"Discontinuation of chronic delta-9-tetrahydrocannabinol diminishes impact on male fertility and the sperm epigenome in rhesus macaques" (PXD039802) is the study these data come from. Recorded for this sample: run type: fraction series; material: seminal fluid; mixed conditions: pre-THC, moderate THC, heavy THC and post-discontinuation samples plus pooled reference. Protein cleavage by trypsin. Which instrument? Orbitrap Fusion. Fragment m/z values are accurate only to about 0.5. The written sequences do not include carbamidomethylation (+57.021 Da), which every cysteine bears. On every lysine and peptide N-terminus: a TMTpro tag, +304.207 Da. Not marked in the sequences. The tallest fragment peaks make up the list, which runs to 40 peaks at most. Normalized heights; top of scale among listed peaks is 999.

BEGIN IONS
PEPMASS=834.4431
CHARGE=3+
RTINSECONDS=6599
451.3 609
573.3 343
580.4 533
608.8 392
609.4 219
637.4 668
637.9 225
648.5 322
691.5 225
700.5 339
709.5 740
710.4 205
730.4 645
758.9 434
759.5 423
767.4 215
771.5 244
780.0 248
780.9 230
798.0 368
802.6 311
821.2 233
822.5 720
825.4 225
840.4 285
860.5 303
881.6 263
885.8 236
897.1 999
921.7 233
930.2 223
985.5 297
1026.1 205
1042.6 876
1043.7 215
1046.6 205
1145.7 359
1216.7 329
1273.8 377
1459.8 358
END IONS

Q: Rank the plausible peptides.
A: GPQICWVAGWGYIEEK
Posterior probability: 99%

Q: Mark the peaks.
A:
y_1	451.3
y_2	580.4
b_8^2	608.8
b_9^2	637.4
b_4	700.5
y_3	709.5
y_3 M+1	710.4
b_10^2	730.4
b_11^2	758.9
y_4	822.5
b_12^2	840.4
b_5	860.5
b_13^2	897.1
y_5	985.5
b_15^2	1026.1
y_6	1042.6
y_6 M+1	1043.7
b_6	1046.6
b_7	1145.7
b_8	1216.7
b_9	1273.8
b_10	1459.8